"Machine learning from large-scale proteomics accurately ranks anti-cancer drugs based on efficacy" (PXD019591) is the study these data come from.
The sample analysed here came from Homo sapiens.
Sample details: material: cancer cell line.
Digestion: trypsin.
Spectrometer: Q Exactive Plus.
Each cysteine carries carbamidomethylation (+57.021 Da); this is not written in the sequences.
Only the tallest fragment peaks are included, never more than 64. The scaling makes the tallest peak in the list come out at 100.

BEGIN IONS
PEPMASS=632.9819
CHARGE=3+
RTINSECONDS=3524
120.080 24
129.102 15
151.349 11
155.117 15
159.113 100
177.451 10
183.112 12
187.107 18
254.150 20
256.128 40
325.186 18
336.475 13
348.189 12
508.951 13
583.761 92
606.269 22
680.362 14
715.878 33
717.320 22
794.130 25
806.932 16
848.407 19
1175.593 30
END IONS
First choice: SVS(ph)IAALLDVNKEESNK
Conf.: almost certain
Other possibilities: nothing close
Mods: phosphorylation on S3
Formula: C77H134N21O32P
Calculated mass: 1895.9241 Da
Share of listed intensity explained: 54%
Cleavages seen: 7 of 16
From protein: Protein FAM83B (FAM83B, Q5T0W9)
Protein positions: 737-753
Organism: Homo sapiens
Precursor neutral mass: 1895.924 Da
Residues whose order the peaks leave open: S1-V2, S3-I4, A6-L7, L8-V10, N11-K12, S15-K17
Peak labels:
ion	m/z
a(2)	159.113
b(3)-H3PO4	256.128
y(13)++	715.878
y(10)	1175.593
y(5)	606.269
y(7)	848.407
b(2)	187.107
y(15)-H3PO4++	806.932
y(1)-H2O	129.102
y(12)++	680.362
y(3)	348.189